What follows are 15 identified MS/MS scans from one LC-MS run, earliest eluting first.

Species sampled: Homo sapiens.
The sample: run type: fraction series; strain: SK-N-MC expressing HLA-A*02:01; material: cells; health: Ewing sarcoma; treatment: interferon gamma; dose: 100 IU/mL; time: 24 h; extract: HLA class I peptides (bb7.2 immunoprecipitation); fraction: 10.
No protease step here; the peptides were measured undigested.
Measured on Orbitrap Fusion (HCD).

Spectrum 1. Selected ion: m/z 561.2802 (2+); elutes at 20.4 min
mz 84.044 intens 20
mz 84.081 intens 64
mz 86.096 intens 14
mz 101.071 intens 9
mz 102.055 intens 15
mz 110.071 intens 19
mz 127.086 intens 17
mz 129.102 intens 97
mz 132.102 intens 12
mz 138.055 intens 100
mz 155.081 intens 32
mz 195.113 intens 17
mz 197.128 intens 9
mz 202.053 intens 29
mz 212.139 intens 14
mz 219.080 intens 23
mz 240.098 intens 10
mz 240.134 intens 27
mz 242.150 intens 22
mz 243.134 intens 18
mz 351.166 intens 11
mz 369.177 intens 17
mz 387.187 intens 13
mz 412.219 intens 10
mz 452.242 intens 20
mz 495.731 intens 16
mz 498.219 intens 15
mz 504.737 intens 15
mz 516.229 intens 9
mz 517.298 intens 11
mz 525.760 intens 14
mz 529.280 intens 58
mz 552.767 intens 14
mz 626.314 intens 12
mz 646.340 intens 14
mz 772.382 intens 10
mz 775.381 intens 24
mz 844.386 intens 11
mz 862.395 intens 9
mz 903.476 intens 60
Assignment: AM(+15.99)KEEKEQL
Probability correct: 0.99
Precursor error: +2.2 ppm; Cleavages seen: 7 of 8
What each peak is: 84.044 is imm E-H2O, 84.081 is imm K-NH3, 86.096 is imm L/I, 101.071 is imm Q, 102.055 is imm E, 132.102 is y1, 155.081 is b2-CH4SO, 219.080 is b2, 242.150 is y2-H2O, 243.134 is y2-NH3, 369.177 is internal KEE-H2O, 387.187 is internal KEE, 412.219 is b4-CH4SO, 452.242 is y7++, 495.731 is b8++, 516.229 is internal EEKE, 517.298 is y4, 525.760 is y8++, 529.280 is p-CH4SO++, 552.767 is p-NH3++, 646.340 is y5, 775.381 is y6, 844.386 is b7-H2O, 862.395 is b7, 903.476 is y7

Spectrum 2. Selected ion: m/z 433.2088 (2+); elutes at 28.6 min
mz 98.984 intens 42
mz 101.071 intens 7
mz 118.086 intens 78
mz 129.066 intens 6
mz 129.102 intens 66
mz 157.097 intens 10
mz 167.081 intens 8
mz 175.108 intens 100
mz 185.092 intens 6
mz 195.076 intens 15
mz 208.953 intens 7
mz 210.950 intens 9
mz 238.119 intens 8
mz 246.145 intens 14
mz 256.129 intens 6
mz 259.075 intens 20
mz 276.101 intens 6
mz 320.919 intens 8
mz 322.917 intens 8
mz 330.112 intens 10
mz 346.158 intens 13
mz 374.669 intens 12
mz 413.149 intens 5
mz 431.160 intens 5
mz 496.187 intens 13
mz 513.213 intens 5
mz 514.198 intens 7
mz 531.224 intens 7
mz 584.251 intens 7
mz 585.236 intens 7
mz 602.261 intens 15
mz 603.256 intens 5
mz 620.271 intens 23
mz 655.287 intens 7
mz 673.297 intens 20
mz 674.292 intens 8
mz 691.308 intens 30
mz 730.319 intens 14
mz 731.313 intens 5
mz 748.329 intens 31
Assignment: QM(+15.99)ATTAAGV
Probability correct: 0.99
Precursor error: +2.2 ppm; Cleavages seen: 4 of 8
What each peak is: 101.071 is a1, 118.086 is y1, 129.066 is internal AG, 157.097 is y2-H2O, 175.108 is y2, 246.145 is y3, 259.075 is b2-NH3, 276.101 is b2, 330.112 is b3-NH3, 431.160 is b4-NH3, 531.224 is b5-H2O, 602.261 is b6-H2O, 620.271 is b6, 673.297 is b7-H2O, 691.308 is b7, 730.319 is b8-H2O, 748.329 is b8

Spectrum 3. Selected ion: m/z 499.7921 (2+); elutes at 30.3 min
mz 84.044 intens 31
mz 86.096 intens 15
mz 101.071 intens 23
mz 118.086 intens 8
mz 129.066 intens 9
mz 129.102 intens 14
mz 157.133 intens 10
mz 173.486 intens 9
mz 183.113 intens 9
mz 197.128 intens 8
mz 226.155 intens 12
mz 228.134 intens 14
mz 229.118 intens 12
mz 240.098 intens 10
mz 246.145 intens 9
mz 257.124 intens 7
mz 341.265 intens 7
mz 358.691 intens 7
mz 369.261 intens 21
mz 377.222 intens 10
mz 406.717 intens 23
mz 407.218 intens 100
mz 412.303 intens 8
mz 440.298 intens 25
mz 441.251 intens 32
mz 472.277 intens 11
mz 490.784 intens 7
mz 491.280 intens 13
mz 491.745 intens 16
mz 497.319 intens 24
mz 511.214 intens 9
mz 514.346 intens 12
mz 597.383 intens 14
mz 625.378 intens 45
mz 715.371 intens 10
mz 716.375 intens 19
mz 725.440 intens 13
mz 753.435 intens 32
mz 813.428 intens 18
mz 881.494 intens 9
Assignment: RLVAGQQQV
Probability correct: 0.99
Precursor error: +2.8 ppm; Cleavages seen: 6 of 8
What each peak is: 84.044 is imm Q-NH3, 86.096 is imm L/I, 101.071 is imm Q, 118.086 is y1, 228.134 is y2-H2O, 229.118 is y2-NH3, 246.145 is y2, 257.124 is internal AGQ, 341.265 is a3, 369.261 is b3, 377.222 is b7++, 412.303 is a4, 440.298 is b4, 441.251 is b8++, 490.784 is p-H2O++, 491.280 is p-NH3++, 497.319 is b5, 597.383 is a6, 625.378 is b6, 725.440 is a7, 753.435 is b7, 881.494 is b8

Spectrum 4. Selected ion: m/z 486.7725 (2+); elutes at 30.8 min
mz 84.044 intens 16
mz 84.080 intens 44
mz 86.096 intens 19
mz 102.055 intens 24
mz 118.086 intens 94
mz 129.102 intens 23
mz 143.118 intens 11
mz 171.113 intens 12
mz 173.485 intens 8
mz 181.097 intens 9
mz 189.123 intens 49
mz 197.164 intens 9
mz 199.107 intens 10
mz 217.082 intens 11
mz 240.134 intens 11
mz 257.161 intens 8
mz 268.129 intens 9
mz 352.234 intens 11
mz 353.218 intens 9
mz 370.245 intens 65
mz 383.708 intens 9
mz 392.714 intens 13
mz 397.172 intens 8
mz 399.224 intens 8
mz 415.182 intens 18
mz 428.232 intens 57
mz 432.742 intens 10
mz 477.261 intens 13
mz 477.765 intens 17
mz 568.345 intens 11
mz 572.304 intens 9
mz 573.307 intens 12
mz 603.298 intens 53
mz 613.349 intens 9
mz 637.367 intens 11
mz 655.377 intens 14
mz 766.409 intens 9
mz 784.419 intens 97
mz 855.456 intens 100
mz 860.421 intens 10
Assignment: KQLPTSEAV
Probability correct: 0.99
Precursor error: +1.7 ppm; Cleavages seen: 6 of 8
What each peak is: 84.044 is imm E-H2O, 84.080 is imm K-NH3, 86.096 is imm L/I, 102.055 is imm E, 118.086 is y1, 171.113 is y2-H2O, 181.097 is internal PT-H2O, 189.123 is y2, 199.107 is internal PT, 217.082 is internal SE, 240.134 is b2-NH3, 257.161 is b2, 352.234 is b3-H2O, 353.218 is b3-NH3, 370.245 is b3, 383.708 is b7-H2O++, 392.714 is b7++, 399.224 is internal LPTS, 415.182 is internal PTSE, 428.232 is b8++, 477.765 is p-H2O++, 568.345 is b5, 603.298 is y6, 637.367 is b6-H2O, 655.377 is b6, 766.409 is b7-H2O, 784.419 is b7, 855.456 is b8

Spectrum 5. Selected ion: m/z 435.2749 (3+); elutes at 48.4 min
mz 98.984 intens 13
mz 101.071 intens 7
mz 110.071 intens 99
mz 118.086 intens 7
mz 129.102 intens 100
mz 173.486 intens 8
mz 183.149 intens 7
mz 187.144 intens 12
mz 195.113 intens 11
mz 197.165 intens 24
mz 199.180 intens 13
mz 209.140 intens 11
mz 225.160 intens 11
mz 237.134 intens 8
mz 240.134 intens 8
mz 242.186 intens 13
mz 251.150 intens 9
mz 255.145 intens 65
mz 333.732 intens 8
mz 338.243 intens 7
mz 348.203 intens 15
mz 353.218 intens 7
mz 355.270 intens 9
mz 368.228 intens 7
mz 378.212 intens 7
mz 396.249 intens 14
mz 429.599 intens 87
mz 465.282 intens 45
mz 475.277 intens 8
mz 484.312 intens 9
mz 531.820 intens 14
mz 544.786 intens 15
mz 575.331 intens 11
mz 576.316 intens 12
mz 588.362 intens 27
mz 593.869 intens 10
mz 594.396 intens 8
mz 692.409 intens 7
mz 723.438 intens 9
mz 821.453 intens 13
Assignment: KLLKEVQPLHV
Probability correct: 0.99
Precursor error: +0.4 ppm; Cleavages seen: 9 of 10
What each peak is: 101.071 is imm Q, 110.071 is imm H, 118.086 is y1, 225.160 is b2-NH3, 237.134 is y2-H2O, 242.186 is b2, 251.150 is internal LH, 255.145 is y2, 338.243 is b3-NH3, 348.203 is internal PLH, 355.270 is b3, 368.228 is y3, 429.599 is p-NH3+++, 465.282 is y4, 475.277 is y8++, 484.312 is internal LLKE, 531.820 is y9++, 576.316 is y5-NH3, 588.362 is y10++, 593.869 is b10++, 594.396 is b5-H2O, 692.409 is y6, 821.453 is y7

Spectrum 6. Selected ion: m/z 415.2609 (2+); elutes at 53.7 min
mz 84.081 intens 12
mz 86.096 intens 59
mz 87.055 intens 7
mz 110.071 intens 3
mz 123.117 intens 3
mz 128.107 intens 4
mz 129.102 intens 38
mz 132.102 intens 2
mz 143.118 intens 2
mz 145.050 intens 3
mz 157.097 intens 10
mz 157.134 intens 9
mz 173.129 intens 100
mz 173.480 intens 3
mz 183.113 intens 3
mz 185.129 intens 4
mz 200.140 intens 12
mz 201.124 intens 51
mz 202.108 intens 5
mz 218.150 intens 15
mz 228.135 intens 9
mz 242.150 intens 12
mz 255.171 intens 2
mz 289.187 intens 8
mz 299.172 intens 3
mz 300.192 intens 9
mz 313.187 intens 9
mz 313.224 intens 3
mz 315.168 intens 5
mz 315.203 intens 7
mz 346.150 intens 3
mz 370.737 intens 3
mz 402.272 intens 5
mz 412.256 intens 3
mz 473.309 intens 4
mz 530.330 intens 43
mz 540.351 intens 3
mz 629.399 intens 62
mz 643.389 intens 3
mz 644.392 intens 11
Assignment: SLVGALAKA
Probability correct: 0.99
Precursor error: +0.4 ppm; Cleavages seen: 7 of 8
What each peak is: 84.081 is imm K-NH3, 86.096 is imm L/I, 129.102 is internal VG-CO, 157.097 is internal VG, 157.134 is internal AL-CO, 173.129 is a2, 183.113 is b2-H2O, 185.129 is internal AL, 200.140 is y2-H2O, 201.124 is b2, 218.150 is y2, 228.135 is internal VGA, 242.150 is internal GAL, 289.187 is y3, 300.192 is b3, 313.187 is internal GALA, 313.224 is internal LAK, 315.203 is y7++, 370.737 is b8++, 402.272 is y4, 473.309 is y5, 530.330 is y6, 629.399 is y7

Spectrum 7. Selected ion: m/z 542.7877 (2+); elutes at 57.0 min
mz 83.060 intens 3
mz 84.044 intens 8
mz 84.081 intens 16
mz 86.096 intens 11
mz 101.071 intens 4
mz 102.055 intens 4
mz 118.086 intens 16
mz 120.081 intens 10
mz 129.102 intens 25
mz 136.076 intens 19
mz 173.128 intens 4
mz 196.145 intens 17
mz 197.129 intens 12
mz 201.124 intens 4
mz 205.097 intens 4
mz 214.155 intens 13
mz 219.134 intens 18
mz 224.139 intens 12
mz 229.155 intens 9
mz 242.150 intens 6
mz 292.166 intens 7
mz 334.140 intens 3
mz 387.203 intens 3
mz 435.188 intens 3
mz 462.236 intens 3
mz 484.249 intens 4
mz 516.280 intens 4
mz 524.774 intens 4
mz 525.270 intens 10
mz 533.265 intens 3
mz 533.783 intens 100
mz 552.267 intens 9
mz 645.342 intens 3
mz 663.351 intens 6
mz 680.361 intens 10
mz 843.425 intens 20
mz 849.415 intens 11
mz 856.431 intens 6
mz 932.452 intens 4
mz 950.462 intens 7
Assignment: QLYKFGETV
Probability correct: 0.99
Precursor error: +0.7 ppm; Cleavages seen: 5 of 8
What each peak is: 84.044 is imm E-H2O, 84.081 is imm K-NH3, 86.096 is imm L/I, 101.071 is a1, 102.055 is imm E, 118.086 is y1, 120.081 is imm F, 136.076 is imm Y, 201.124 is y2-H2O, 205.097 is internal FG, 214.155 is a2, 219.134 is y2, 224.139 is b2-H2O, 242.150 is b2, 292.166 is internal YK, 334.140 is internal FGE, 387.203 is b3-H2O, 435.188 is internal FGET, 462.236 is internal KFGE, 484.249 is b8++, 516.280 is b4-NH3, 533.783 is p-H2O++, 552.267 is y5, 663.351 is b5-NH3, 680.361 is y6, 843.425 is y7, 849.415 is b7-NH3, 950.462 is b8-NH3

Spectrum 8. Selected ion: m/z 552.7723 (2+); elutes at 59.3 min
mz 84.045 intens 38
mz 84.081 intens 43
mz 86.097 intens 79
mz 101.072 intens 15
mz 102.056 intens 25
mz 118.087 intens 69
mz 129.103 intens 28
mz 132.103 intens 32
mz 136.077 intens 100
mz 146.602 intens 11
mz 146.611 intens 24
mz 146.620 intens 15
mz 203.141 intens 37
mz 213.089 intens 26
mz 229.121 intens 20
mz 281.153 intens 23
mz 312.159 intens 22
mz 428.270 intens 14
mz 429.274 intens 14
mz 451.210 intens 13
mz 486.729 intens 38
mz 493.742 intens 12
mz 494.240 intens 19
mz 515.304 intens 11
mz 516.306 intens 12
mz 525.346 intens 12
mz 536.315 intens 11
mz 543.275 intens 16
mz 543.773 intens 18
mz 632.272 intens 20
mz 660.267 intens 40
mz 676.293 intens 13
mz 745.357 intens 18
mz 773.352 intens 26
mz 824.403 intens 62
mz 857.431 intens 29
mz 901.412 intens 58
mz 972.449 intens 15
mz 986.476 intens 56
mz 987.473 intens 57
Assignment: KQAFDYAYV
Probability correct: 0.90
Precursor error: +1.2 ppm; Cleavages seen: 2 of 8
What each peak is: 84.045 is imm Q-NH3, 84.081 is imm K-NH3, 101.072 is imm Q, 118.087 is y1, 136.077 is imm Y, 281.153 is y2, 494.240 is b8++, 543.773 is p-H2O++, 824.403 is b7, 987.473 is b8

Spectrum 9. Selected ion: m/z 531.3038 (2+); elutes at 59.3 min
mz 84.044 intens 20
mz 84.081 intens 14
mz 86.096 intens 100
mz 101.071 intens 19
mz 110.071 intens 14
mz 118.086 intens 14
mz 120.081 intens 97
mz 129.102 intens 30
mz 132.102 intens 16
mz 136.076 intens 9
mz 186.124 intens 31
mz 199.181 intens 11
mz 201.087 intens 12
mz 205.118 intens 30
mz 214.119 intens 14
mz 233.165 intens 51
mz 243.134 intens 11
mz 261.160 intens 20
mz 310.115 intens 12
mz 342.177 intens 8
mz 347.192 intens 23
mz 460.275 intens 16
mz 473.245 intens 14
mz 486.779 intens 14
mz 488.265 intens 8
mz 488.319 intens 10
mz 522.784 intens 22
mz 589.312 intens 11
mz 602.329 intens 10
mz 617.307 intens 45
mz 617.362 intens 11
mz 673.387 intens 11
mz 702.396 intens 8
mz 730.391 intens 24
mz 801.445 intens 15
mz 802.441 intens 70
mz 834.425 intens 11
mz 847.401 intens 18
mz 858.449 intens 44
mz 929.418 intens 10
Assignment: FLQNVIKEA
Probability correct: 0.99
Precursor error: +1.3 ppm; Cleavages seen: 5 of 8
What each peak is: 84.044 is imm E-H2O, 84.081 is imm K-NH3, 86.096 is imm L/I, 101.071 is imm Q, 120.081 is imm F, 186.124 is internal NV-CO, 201.087 is y2-H2O, 214.119 is internal NV, 233.165 is a2, 261.160 is b2, 342.177 is internal QNV, 347.192 is y3, 460.275 is y4, 486.779 is b8++, 522.784 is p-NH3++, 602.329 is b5, 673.387 is y6, 801.445 is y7

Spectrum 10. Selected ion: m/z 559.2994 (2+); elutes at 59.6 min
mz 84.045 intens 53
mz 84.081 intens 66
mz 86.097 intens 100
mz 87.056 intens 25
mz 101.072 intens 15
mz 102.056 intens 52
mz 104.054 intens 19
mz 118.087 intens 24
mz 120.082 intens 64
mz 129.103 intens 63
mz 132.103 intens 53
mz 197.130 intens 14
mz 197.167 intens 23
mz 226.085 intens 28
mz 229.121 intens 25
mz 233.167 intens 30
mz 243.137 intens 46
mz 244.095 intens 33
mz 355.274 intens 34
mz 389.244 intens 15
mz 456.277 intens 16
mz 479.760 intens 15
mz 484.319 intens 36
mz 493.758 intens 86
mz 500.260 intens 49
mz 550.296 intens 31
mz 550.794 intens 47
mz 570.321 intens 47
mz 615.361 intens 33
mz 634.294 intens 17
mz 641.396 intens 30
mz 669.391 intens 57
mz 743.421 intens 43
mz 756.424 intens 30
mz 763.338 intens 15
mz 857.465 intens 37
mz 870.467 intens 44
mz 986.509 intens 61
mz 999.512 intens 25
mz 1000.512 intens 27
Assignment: KILEMQNEL
Probability correct: 0.99
Precursor error: -0.6 ppm; Cleavages seen: 6 of 8
What each peak is: 84.045 is imm E-H2O, 84.081 is imm K-NH3, 86.097 is imm L/I, 87.056 is imm N, 101.072 is imm Q, 102.056 is imm E, 104.054 is imm M, 132.103 is y1, 226.085 is internal NE-H2O, 243.137 is y2-H2O, 244.095 is internal NE, 355.274 is b3, 484.319 is b4, 493.758 is b8++, 550.296 is p-H2O++, 550.794 is p-NH3++, 615.361 is b5, 634.294 is y5, 743.421 is b6, 763.338 is y6, 857.465 is b7, 986.509 is b8
Likely interfering peptide: RLWNVSNEV (2+, m/z 558.79): 118.087 is y1, 456.277 is b3, 570.321 is b4, 669.391 is b5, 756.424 is b6, 870.467 is b7, 999.512 is b8

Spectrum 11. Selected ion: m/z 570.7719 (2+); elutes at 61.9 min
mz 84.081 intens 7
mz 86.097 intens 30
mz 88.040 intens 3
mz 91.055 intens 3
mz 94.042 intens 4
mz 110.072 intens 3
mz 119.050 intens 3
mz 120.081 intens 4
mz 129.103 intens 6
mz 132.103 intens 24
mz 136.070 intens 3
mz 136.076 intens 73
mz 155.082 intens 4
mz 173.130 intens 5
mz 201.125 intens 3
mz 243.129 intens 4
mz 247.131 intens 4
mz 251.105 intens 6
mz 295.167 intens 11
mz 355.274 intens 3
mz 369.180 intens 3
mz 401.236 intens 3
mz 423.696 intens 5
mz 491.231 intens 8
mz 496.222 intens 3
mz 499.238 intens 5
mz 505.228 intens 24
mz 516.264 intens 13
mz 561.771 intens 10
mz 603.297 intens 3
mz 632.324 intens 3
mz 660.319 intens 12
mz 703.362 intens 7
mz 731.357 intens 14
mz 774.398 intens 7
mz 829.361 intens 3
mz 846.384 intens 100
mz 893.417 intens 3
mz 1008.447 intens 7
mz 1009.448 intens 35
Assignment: RMLDSGADYL
Probability correct: 0.99
Precursor error: +1.0 ppm; Cleavages seen: 7 of 9
What each peak is: 86.097 is imm L/I, 88.040 is imm D, 132.103 is y1, 136.076 is imm Y, 295.167 is y2, 401.236 is b3, 423.696 is b8++, 496.222 is b9-H2O++, 499.238 is b4-NH3, 505.228 is b9++, 516.264 is b4, 561.771 is p-H2O++, 603.297 is b5, 632.324 is a6, 660.319 is b6, 703.362 is a7, 731.357 is b7, 829.361 is b8-NH3, 846.384 is b8, 1009.448 is b9

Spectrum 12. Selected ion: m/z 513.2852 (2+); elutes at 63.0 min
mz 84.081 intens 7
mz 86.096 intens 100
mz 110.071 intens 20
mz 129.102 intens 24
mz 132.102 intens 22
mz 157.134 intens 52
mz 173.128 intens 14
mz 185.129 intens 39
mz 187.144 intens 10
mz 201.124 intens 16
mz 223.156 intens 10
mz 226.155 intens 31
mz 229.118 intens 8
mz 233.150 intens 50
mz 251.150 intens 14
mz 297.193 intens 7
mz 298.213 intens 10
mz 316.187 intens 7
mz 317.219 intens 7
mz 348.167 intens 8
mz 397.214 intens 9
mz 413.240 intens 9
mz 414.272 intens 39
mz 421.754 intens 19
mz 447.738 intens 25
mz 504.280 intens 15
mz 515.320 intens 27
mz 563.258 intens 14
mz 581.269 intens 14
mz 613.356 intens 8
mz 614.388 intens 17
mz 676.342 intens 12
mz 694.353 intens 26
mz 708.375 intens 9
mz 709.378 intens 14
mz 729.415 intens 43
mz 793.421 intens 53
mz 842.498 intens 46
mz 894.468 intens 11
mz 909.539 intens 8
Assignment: HLDQSIVTI
Probability correct: 0.99
Precursor error: +0.5 ppm; Cleavages seen: 5 of 8
What each peak is: 86.096 is imm L/I, 110.071 is imm H, 132.102 is y1, 173.128 is internal SI-CO, 201.124 is internal SI, 223.156 is a2, 229.118 is internal LD, 233.150 is y2, 251.150 is b2, 348.167 is b3-H2O, 397.214 is b7++, 447.738 is b8++, 504.280 is p-H2O++, 563.258 is b5-H2O, 581.269 is b5, 676.342 is b6-H2O, 694.353 is b6, 793.421 is b7, 894.468 is b8
Likely interfering peptide: ALLDVTPKAV (2+, m/z 513.81): 185.129 is b2, 298.213 is b3, 317.219 is y3, 413.240 is b4, 414.272 is y4, 515.320 is y5, 613.356 is b6, 614.388 is y6, 729.415 is y7, 842.498 is y8, 909.539 is b9

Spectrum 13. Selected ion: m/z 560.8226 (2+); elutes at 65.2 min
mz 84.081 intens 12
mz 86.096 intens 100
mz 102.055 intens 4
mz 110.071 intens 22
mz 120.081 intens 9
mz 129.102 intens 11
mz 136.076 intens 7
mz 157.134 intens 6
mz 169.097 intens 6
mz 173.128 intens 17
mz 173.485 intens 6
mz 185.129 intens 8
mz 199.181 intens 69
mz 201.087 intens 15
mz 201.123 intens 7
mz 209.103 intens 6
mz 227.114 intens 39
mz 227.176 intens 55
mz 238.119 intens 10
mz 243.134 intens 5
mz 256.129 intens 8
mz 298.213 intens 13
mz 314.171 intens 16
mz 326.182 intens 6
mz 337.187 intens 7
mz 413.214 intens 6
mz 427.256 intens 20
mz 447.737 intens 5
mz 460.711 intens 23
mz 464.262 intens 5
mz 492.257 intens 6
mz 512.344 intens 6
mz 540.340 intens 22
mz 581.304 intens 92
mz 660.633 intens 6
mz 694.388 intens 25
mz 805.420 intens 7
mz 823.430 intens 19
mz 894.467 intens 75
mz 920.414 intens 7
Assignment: LLAELPASVHA
Probability correct: 0.99
Precursor error: +1.6 ppm; Cleavages seen: 7 of 10
What each peak is: 86.096 is imm L/I, 102.055 is imm E, 110.071 is imm H, 157.134 is internal LA-CO, 169.097 is internal PA, 185.129 is internal LA, 199.181 is a2, 201.087 is internal AE, 209.103 is y2-H2O, 227.114 is y2, 227.176 is b2, 238.119 is internal PAS-H2O, 243.134 is internal EL, 256.129 is internal PAS, 298.213 is b3, 314.171 is internal LAE, 326.182 is y3, 413.214 is y4, 427.256 is b4, 447.737 is y9++, 492.257 is internal PASVH, 512.344 is a5, 540.340 is b5, 581.304 is y6, 694.388 is y7, 805.420 is y8-H2O, 823.430 is y8, 894.467 is y9

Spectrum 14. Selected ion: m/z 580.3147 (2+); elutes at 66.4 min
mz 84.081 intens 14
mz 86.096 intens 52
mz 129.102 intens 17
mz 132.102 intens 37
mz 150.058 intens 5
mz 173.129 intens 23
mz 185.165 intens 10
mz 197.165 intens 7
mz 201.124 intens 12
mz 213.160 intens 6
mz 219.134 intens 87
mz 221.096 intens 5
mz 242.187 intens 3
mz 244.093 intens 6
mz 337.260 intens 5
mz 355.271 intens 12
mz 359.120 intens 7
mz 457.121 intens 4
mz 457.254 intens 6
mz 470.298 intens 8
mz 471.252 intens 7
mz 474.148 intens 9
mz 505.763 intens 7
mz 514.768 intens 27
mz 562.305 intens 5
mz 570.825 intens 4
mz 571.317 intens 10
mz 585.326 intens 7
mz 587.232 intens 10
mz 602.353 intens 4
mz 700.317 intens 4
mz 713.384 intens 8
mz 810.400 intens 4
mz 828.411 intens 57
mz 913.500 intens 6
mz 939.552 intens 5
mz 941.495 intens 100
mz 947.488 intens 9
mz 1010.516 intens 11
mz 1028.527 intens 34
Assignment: KLIDDQDISI
Probability correct: 0.99
Precursor error: +1.4 ppm; Cleavages seen: 8 of 9
What each peak is: 84.081 is imm K-NH3, 86.096 is imm L/I, 132.102 is y1, 201.124 is y2-H2O, 219.134 is y2, 242.187 is b2, 244.093 is internal DQ, 337.260 is b3-H2O, 355.271 is b3, 359.120 is internal DDQ, 470.298 is b4, 471.252 is b8++, 474.148 is internal DDQD, 505.763 is b9-H2O++, 514.768 is b9++, 585.326 is b5, 713.384 is b6, 810.400 is b7-H2O, 828.411 is b7, 913.500 is a8, 941.495 is b8, 1010.516 is b9-H2O, 1028.527 is b9

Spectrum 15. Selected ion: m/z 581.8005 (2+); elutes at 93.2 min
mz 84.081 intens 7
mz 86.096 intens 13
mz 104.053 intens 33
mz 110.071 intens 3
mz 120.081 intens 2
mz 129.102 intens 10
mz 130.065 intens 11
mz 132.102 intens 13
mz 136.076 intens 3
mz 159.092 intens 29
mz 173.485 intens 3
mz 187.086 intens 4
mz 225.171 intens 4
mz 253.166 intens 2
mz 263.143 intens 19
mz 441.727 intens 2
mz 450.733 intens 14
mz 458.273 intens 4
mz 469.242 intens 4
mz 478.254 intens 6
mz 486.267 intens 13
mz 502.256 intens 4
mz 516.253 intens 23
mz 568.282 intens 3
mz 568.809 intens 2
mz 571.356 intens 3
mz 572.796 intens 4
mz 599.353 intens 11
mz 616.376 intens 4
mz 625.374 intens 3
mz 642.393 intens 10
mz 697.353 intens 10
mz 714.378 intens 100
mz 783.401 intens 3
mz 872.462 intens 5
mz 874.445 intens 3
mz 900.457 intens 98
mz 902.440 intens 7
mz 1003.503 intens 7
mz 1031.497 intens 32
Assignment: RLSELDWML
Probability correct: 0.99
Precursor error: +1.0 ppm; Cleavages seen: 5 of 8
What each peak is: 86.096 is imm L/I, 104.053 is imm M, 132.102 is y1, 159.092 is imm W, 253.166 is b2-NH3, 263.143 is y2, 441.727 is b7-H2O++, 450.733 is b7++, 458.273 is a4, 469.242 is b4-NH3, 486.267 is b4, 516.253 is b8++, 571.356 is a5, 572.796 is p-H2O++, 599.353 is b5, 697.353 is b6-NH3, 714.378 is b6, 872.462 is a7, 900.457 is b7, 1003.503 is a8, 1031.497 is b8